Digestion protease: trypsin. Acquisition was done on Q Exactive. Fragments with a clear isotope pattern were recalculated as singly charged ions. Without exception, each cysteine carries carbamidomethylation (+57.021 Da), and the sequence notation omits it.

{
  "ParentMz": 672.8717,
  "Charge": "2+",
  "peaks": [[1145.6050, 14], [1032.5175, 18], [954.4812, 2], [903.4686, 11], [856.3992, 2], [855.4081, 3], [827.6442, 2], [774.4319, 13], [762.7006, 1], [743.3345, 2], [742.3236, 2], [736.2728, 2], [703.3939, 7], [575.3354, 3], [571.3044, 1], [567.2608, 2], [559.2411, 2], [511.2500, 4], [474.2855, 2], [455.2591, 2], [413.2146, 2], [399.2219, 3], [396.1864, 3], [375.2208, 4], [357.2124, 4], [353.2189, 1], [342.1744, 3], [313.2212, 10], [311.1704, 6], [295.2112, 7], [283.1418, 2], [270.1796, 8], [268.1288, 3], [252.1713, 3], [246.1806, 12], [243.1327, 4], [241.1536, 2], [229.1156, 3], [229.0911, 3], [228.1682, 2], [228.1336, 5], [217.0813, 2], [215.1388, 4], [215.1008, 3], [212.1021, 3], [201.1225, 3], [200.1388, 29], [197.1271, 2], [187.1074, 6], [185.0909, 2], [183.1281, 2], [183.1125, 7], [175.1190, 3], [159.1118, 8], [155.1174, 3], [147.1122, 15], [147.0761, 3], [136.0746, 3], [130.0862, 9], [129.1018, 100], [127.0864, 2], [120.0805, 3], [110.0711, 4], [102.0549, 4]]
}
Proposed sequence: AKLEEAGATVEVK
Match probability: 0.99
Lower-ranked matches: none found
PTMs: none; Elemental formula: C58H101N15O21; Calculated mass: 1343.7296 Da; Share of listed intensity explained: 71%; Backbone bonds with an ion: 10 of 12; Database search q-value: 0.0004; Neutral mass: 1343.729 Da; Residues the ladder does not order: A1-K2, G7-A8
Peak assignments:
- 102.0549: E immonium
- 129.1018: y1-H2O
- 130.0862: y1-NH3
- 147.1122: y1
- 183.1125: b2-NH3
- 200.1388: b2
- 201.1225: int TV
- 215.1388: int LE-CO
- 228.1682: y2-H2O
- 229.1156: int VE
- 243.1327: int LE
- 246.1806: y2
- 295.2112: b3-H2O
- 313.2212: b3
- 357.2124: y3-H2O
- 375.2208: y3
- 474.2855: y4
- 571.3044: b5
- 575.3354: y5
- 703.3939: y7
- 774.4319: y8
- 903.4686: y9
- 1032.5175: y10
- 1145.6050: y11